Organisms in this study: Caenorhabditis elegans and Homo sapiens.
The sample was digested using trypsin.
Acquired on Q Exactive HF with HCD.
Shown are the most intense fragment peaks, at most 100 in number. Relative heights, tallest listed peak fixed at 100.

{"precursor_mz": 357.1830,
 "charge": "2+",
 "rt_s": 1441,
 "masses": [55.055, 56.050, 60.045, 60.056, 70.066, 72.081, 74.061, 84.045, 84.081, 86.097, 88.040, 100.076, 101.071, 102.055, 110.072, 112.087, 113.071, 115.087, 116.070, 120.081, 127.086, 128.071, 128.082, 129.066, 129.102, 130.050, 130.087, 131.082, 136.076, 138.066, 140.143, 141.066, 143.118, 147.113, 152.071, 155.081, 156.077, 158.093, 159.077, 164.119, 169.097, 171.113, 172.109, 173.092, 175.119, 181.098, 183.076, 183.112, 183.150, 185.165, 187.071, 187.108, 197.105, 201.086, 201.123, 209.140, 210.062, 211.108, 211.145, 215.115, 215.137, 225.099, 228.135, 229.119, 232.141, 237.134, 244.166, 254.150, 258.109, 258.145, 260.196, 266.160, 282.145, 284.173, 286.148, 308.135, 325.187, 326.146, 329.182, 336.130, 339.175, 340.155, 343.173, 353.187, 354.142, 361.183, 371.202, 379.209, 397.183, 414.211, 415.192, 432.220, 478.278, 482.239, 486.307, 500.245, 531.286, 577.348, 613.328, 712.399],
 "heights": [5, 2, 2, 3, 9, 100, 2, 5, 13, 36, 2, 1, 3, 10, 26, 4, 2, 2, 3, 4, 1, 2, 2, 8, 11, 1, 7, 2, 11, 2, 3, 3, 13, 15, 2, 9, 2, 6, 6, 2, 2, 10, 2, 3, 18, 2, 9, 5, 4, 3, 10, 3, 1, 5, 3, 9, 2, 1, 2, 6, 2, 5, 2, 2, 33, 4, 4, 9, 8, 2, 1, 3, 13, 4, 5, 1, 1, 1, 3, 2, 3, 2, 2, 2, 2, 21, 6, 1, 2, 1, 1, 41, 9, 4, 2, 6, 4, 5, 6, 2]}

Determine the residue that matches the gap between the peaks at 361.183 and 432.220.
Gap 71.037: alanine (A), residue mass 71.037.

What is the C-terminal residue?
Arginine [R].

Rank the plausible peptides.
#1 (pyro)-QAVAEGR: 99%

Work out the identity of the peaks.
72.081 immonium V, 84.045 a1, 101.071 immonium Q, 102.055 immonium E, 112.087 immonium R-NH3, 155.081 a2, 158.093 y1-NH3, 159.077 int EG-CO, 173.092 int AE-CO, 175.119 y1, 183.076 b2, 187.071 int EG, 201.086 int AE, 215.115 y2-NH3, 232.141 y2, 254.150 a3, 258.109 int AEG, 282.145 b3, 343.173 y3-H2O, 361.183 y3, 414.211 y4-H2O, 415.192 y4-NH3, 432.220 y4, 531.286 y5
Apparently also in the isolation window: VAGEVIESHK [z=3] - 147.113 y1, 171.113 b2, 228.135 b3, 284.173 y2, 371.202 y3, 500.245 y4, 613.328 y5, 712.399 y6